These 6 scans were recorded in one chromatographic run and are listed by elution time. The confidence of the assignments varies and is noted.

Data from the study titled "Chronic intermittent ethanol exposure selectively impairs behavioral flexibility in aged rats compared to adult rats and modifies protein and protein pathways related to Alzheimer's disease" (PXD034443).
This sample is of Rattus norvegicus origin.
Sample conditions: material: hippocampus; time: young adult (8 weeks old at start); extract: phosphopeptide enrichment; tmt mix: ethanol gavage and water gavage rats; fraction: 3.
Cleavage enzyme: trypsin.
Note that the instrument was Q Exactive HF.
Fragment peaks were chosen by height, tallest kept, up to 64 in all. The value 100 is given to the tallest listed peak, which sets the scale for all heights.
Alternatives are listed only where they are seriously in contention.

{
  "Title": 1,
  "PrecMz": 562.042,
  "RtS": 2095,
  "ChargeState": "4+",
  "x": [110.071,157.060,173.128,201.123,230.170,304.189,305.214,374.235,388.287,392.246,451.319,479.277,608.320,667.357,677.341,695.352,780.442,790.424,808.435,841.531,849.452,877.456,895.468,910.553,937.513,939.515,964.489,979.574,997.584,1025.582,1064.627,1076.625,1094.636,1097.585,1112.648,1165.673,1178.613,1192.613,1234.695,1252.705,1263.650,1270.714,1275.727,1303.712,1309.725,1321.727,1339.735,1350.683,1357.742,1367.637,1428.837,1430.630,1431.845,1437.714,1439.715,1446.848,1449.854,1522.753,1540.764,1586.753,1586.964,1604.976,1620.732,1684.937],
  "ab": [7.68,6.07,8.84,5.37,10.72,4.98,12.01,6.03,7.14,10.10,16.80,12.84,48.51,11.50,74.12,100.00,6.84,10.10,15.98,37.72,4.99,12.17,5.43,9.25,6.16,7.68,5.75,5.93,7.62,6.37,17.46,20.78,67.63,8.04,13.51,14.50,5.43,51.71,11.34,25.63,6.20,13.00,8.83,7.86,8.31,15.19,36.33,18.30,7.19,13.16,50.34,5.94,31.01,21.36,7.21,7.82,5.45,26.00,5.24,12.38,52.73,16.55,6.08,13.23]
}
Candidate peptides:
  [+304.2071]-SSESLSSAPSS[+79.9663]PHRK[+304.2071] (0.95)
PTMs: a TMTpro tag on the N-terminus, phosphorylation on S11 and a TMTpro tag on K15
Molecular formula: C79[13C]14H156N23[15N]4O34P
Calculated monoisotopic mass: 2244.1397 Da
Marked peaks: 451.319 is y1 +K[+304.2071], 841.531 is y4 +PHR, 1192.613 is y7 +PSS[+79.9663], 1263.650 is y8 +A, 1350.683 is y9 +S, 1437.714 is y10 +S, 392.246 is b1 +[+304.2071]-S, 479.277 is b2 +S, 608.320 is b3 +E, 695.352 is b4 +S, 808.435 is b5 +L, 895.468 is b6 +S, 910.553 is y5-H3PO4, 997.584 is y6-H3PO4, 1094.636 is y7-H3PO4, 1165.673 is y8-H3PO4, 1252.705 is y9-H3PO4, 1339.735 is y10-H3PO4, 677.341 is b4-H2O, 790.424 is b5-H2O, 877.456 is b6-H2O, 964.489 is b7-H2O, 1540.764 is b13-H3PO4, 1620.732 is b13-H2O, 667.357 is a4, 780.442 is a5, 173.128 is int(SL-CO), 201.123 is int(SL), 110.071 is imm H, 305.214 is tag ion

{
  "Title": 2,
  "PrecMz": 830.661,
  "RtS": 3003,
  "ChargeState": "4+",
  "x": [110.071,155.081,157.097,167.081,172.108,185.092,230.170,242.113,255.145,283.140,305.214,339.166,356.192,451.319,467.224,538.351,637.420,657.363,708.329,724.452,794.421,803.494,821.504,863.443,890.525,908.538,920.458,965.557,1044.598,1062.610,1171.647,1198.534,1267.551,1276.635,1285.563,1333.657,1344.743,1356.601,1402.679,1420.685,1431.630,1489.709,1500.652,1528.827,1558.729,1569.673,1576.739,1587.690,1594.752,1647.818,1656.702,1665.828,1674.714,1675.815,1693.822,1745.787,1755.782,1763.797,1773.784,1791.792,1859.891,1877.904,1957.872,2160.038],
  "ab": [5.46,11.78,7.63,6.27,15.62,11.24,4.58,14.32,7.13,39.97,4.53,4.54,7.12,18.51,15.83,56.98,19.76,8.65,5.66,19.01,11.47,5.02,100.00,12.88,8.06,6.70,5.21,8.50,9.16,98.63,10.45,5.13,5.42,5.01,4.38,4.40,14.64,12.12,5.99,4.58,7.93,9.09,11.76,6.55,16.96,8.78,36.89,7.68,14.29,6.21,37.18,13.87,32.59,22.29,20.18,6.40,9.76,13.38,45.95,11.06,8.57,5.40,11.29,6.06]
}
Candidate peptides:
  [+304.2071]-GSHAHS[+79.9663]GPTSAGSSSVPSPGQPGSPSVSK[+304.2071] (0.85)
  [+304.2071]-GSHAHSGPT[+79.9663]SAGSSSVPSPGQPGSPSVSK[+304.2071] (0.05)
  [+304.2071]-GSHAHSGPTS[+79.9663]AGSSSVPSPGQPGSPSVSK[+304.2071] (0.05)
PTMs: a TMTpro tag on the N-terminus, phosphorylation on S6 and a TMTpro tag on K29
Molecular formula: C124[13C]14H222N37[15N]4O51P
Calculated monoisotopic mass: 3318.6127 Da
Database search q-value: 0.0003
Source protein: Protein piccolo (Pclo, Q9JKS6)
Marked peaks for the leading candidate: 451.319 is y1 +K[+304.2071], 538.351 is y2 +S, 637.420 is y3 +V, 724.452 is y4 +S, 821.504 is y5 +P, 908.538 is y6 +S, 965.557 is y7 +G, 1062.610 is y8 +P, 1344.743 is y11 +PGQ, 1528.827 is y13 +PS, 657.363 is b4, 794.421 is b5 +H, 1431.630 is b12, 1791.792 is b16, 803.494 is y5-H2O, 890.525 is y6-H2O, 1044.598 is y8-H2O, 863.443 is b6-H3PO4, 920.458 is b7-H3PO4, 1198.534 is b9-H2O, 1285.563 is b10-H2O, 1276.635 is b11-H3PO4, 1356.601 is b11-H2O, 1333.657 is b12-H3PO4, 1420.685 is b13-H3PO4, 1500.652 is b13-H2O, 1587.690 is b14-H2O, 1594.752 is b15-H3PO4, 1674.714 is b15-H2O, 1693.822 is b16-H3PO4, 1773.784 is b16-H2O, 1877.904 is b18-H3PO4, 1957.872 is b18-H2O, 2160.038 is b21-H3PO4, 1763.797 is a16, 155.081 is int(GP), 157.097 is int(PS-CO), 167.081 is int(PS-H2O), 185.092 is int(PS), 242.113 is int(SPG), 283.140 is int(PGQ), 339.166 is int(PSPG), 467.224 is int(PSPGQ), 110.071 is imm H, 305.214 is tag ion

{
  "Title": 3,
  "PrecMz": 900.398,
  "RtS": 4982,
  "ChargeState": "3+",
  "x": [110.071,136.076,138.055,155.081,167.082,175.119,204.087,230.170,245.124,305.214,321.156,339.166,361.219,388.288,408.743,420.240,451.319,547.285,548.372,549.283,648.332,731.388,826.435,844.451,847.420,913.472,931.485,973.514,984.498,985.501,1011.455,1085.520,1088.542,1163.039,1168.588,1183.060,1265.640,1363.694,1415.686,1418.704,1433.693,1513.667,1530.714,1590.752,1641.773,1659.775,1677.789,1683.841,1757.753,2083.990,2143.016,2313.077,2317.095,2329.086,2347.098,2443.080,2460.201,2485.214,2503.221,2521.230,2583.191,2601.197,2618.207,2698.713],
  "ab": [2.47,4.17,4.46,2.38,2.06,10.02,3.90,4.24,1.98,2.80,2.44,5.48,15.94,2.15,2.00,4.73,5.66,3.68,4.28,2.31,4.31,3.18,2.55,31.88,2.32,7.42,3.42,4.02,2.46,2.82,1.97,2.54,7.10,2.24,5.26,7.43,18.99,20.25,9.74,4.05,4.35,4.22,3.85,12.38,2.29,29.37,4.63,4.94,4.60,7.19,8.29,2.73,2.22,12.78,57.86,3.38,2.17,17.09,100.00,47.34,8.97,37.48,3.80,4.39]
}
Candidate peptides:
  [+304.2071]-DELS[+79.9663]LEDSSRGDS[+79.9663]PVTADVSR (0.99)
PTMs: a TMTpro tag on the N-terminus, phosphorylation on S4 and phosphorylation on S13
Molecular formula: C97[13C]7H174N28[15N]2O49P2
Calculated monoisotopic mass: 2698.1697 Da
Source protein: Stromal interaction molecule 2 (Stim2, A0A8I6A6S4)
Marked peaks: 175.119 is y1 +R, 361.219 is y3 +VS, 547.285 is y5 +AD, 648.332 is y6 +T, 844.451 is y8 +PV, 1011.455 is y9 +S[+79.9663], 1513.667 is y14, 1757.753 is y16 +ED, 420.240 is b1 +[+304.2071]-D, 549.283 is b2 +E, 245.124 is y2-NH3, 826.435 is y8-H2O, 913.472 is y9-H3PO4, 1085.520 is y11-H3PO4, 1415.686 is y14-H3PO4, 1530.714 is y15-H3PO4, 1659.775 is y16-H3PO4, 731.388 is b4-H3PO4, 973.514 is b6-H3PO4, 1088.542 is b7-H3PO4, 1418.704 is b10-H3PO4, 1590.752 is b12-H3PO4, 305.214 is tag ion

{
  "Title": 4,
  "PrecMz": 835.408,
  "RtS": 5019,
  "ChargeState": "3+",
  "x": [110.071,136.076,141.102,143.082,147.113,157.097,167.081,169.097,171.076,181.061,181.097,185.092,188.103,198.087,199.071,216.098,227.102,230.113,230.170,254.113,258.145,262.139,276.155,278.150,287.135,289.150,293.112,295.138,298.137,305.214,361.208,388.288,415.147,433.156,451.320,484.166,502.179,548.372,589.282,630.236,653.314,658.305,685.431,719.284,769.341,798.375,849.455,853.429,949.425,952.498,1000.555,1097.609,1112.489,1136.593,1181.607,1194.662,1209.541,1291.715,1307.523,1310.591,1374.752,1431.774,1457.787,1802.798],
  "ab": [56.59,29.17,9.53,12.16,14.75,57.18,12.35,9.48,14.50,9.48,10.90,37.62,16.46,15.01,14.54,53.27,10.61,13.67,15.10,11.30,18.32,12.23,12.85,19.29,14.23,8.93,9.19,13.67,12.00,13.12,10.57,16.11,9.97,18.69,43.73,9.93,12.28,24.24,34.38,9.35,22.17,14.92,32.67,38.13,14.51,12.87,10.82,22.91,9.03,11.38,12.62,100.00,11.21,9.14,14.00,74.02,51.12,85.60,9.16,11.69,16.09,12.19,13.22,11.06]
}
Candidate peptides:
  [+42.0106]-SSDTSQAVITT[+79.9663]PPPPSMPHK[+304.2071] (0.70)
  [+42.0106]-SSDTSQAVIT[+79.9663]TPPPPSMPHK[+304.2071] (0.10)
  [+42.0106]-SSDTS[+79.9663]QAVITTPPPPSMPHK[+304.2071] (0.10)
Source protein: Gamma-adducin (Add3, Q62847)
Marked peaks for the leading candidate: 451.320 is y1 +K[+304.2071], 685.431 is y3 +PH, 1000.555 is y6 +PSM, 1097.609 is y7 +P, 1194.662 is y8 +P, 1291.715 is y9 +P, 433.156 is b4, 719.284 is b7 +SQA, 1374.752 is y10-H3PO4, 199.071 is b2-H2O, 415.147 is b4-H2O, 502.179 is b5-H2O, 630.236 is b6-H2O, 287.135 is int(SQA), 110.071 is imm H, 305.214 is tag ion

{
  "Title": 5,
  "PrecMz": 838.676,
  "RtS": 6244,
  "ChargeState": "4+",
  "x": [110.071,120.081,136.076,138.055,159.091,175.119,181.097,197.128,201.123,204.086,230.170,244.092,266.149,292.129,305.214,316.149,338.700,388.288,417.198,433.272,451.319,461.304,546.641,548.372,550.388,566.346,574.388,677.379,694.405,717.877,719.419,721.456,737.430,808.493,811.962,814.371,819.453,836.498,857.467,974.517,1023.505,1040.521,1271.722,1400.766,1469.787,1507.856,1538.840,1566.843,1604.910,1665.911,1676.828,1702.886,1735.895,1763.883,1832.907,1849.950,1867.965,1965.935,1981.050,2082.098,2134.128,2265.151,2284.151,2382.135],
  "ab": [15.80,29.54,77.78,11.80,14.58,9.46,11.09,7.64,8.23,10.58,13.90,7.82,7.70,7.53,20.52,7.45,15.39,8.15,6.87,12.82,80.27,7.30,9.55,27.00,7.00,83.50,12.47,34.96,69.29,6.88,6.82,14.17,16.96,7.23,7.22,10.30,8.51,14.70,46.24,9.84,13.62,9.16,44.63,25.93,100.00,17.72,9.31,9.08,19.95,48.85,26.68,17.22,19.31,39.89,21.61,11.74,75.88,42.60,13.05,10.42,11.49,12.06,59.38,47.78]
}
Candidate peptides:
  [+304.2071]-QGFSDK[+304.2071]ES[+79.9663]PVSDLTSDLYQDK[+304.2071] (0.95)
PTMs: a TMTpro tag on the N-terminus, a TMTpro tag on K6, phosphorylation on S8 and a TMTpro tag on K21
Molecular formula: C125[13C]21H231N28[15N]6O52P
Calculated monoisotopic mass: 3350.6741 Da
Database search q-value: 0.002
Source protein: Microtubule-associated protein 1B (Map1b, P15205)
Marked peaks: 451.319 is y1 +K[+304.2071], 566.346 is y2 +D, 694.405 is y3 +Q, 857.467 is y4 +Y, 433.272 is b1 +[+304.2071]-Q, 1271.722 is b6, 1400.766 is b7 +E, 1763.883 is b10 +S[+79.9663]PV, 1965.935 is b12 +SD, 2382.135 is b16, 677.379 is y3-NH3, 338.700 is y3-H2O++, 1469.787 is b8-H3PO4, 1566.843 is b9-H3PO4, 1665.911 is b10-H3PO4, 1832.907 is b11-H2O, 1867.965 is b12-H3PO4, 1981.050 is b13-H3PO4, 2082.098 is b14-H3PO4, 2284.151 is b16-H3PO4, 1735.895 is a10, 197.128 is int(PV), 244.092 is int(QD), 292.129 is int(YQ), 316.149 is int(SDL), 417.198 is int(SDLT), 120.081 is imm F, 136.076 is imm Y, 305.214 is tag ion

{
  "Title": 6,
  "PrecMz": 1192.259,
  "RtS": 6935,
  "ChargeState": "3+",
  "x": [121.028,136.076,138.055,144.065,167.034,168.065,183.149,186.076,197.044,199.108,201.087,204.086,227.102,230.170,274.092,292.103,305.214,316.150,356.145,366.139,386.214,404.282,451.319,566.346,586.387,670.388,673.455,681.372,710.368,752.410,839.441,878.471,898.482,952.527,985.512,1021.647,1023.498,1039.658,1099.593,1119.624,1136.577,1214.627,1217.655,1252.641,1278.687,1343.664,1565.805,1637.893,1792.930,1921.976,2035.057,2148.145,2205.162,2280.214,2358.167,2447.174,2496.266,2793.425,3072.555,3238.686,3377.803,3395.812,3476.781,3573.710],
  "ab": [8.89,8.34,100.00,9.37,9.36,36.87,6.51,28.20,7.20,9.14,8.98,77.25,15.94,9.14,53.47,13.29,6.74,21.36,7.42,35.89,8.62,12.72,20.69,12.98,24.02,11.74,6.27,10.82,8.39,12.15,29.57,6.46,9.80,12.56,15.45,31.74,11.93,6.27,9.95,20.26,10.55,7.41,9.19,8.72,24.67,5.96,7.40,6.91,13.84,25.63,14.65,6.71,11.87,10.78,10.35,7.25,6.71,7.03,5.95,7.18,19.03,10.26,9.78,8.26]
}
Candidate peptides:
  [+304.2071]-VLS[+79.9663]PLRS[+79.9663]PPLIGSESAYEDFLSADDK[+304.2071] (0.40)
  [+304.2071]-VLS[+79.9663]PLRSPPLIGSES[+79.9663]AYEDFLSADDK[+304.2071] (0.30)
  [+304.2071]-VLS[+79.9663]PLRSPPLIGS[+79.9663]ESAYEDFLSADDK[+304.2071] (0.25)
Source protein: Microtubule-associated protein 1B (Map1b, P15205)
Marked peaks for the leading candidate: 451.319 is y1 +K[+304.2071], 566.346 is y2 +D, 681.372 is y3 +D, 752.410 is y4 +A, 839.441 is y5 +S, 952.527 is y6 +L, 1099.593 is y7 +F, 1214.627 is y8 +D, 1343.664 is y9 +E, 2358.167 is y19, 404.282 is b1 +[+304.2071]-V, 2793.425 is y23-H3PO4, 586.387 is b3-H3PO4, 1119.624 is b7-H3PO4, 136.076 is imm Y, 305.214 is tag ion